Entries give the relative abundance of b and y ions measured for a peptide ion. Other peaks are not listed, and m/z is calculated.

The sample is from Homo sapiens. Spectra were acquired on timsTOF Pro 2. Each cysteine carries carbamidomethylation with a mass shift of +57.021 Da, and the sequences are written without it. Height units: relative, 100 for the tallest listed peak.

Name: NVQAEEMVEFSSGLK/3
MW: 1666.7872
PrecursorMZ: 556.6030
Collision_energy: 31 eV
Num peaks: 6
491.282 76 y5
542.257 100 b5
638.351 62 y6
671.299 30 b6
767.393 36 y7
866.462 28 y8

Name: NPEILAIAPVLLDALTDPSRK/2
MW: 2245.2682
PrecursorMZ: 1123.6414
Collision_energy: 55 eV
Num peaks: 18
341.146 68 b3
454.230 42 b4
487.299 27 y4
567.314 49 b5
602.326 36 y5
638.351 100 b6
751.435 53 b7
816.457 44 y7
822.472 53 b8
887.495 38 y8
1002.521 36 y9
1115.605 32 y10
1131.677 5 b11
1228.690 68 y11
1327.758 39 y12
1424.811 36 y13
1495.848 35 y14
1679.969 15 y16

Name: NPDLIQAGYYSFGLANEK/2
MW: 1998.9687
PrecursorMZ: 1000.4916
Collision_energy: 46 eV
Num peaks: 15
212.103 31 b2
390.198 36 y3
440.214 100 b4
461.235 78 y4
553.298 34 b5
631.341 32 y6
681.357 25 b6
752.394 30 b7
809.415 28 b8
865.441 32 y8
972.479 22 b9
1028.505 46 y9
1248.589 28 y11
1319.627 11 y12
1447.685 23 y13

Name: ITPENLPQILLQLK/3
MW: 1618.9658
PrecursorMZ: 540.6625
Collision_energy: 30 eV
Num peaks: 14
388.255 77 y3
476.813 69 y8(2+)
501.340 16 y4
555.277 31 b5
614.424 53 y5
668.361 53 b6
703.424 82 y12(2+)
727.508 78 y6
753.948 7 y13(2+)
765.414 52 b7
855.566 37 y7
893.473 39 b8
952.619 100 y8
1065.703 70 y9

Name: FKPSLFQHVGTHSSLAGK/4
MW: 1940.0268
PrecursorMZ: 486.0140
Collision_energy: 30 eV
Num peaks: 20
275.171 85 y3
276.171 77 b2
388.255 93 y4
475.287 91 y5
478.762 94 y10(2+)
547.291 96 y11(2+)
562.320 100 y6
573.340 43 b5
611.320 64 y12(2+)
684.855 89 y13(2+)
699.378 79 y7
720.408 47 b6
741.397 98 y14(2+)
784.913 94 y15(2+)
800.426 58 y8
833.939 91 b15(2+)
857.448 95 y9
956.516 61 y10
1093.575 36 y11
1368.702 9 y13

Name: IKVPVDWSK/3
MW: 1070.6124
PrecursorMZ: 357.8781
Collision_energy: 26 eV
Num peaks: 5
242.186 72 b2
420.224 100 y3
438.307 35 b4
535.251 74 y4
731.372 36 y6

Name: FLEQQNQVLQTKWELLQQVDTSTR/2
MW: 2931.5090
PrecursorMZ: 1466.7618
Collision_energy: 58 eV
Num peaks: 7
390.202 60 b3
464.246 89 y4
579.273 84 y5
678.342 99 y6
888.421 100 b7
934.459 80 y8
1047.543 58 y9

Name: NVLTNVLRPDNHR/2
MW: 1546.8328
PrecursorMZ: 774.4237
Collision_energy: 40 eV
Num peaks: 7
327.203 73 b3
426.221 78 y3
638.300 100 y5
910.547 41 b8
1122.627 54 b10
1236.670 64 b11
1373.728 74 b12

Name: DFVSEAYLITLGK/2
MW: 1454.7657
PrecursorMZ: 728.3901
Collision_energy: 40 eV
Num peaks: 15
263.103 28 b2
362.171 25 b3
418.266 66 y4
449.203 8 b4
531.350 57 y5
644.434 33 y6
649.283 26 b6
807.497 61 y7
812.346 17 b7
878.535 45 y8
925.430 23 b8
1007.577 44 y9
1038.514 22 b9
1094.609 100 y10
1193.678 32 y11

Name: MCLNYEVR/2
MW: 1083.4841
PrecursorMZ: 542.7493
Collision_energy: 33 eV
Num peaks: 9
274.187 14 y2
292.078 16 b2
403.230 16 y3
405.162 10 b3
519.205 6 b4
566.293 29 y4
680.336 64 y5
793.420 100 y6
953.451 8 y7

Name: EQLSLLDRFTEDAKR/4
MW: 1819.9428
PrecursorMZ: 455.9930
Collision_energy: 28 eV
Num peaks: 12
374.251 88 y3
478.264 60 b8(2+)
489.278 36 y4
511.773 49 y8(2+)
569.286 80 y9(2+)
571.309 36 b5
618.321 36 y5
625.828 100 y10(2+)
682.370 76 y11(2+)
719.368 23 y6
725.886 66 y12(2+)
866.437 17 y7

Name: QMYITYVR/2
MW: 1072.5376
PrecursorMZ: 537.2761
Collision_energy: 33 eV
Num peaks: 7
423.170 46 b3
437.251 31 y3
538.298 100 y4
637.301 34 b5
651.382 21 y5
814.446 97 y6
945.486 57 y7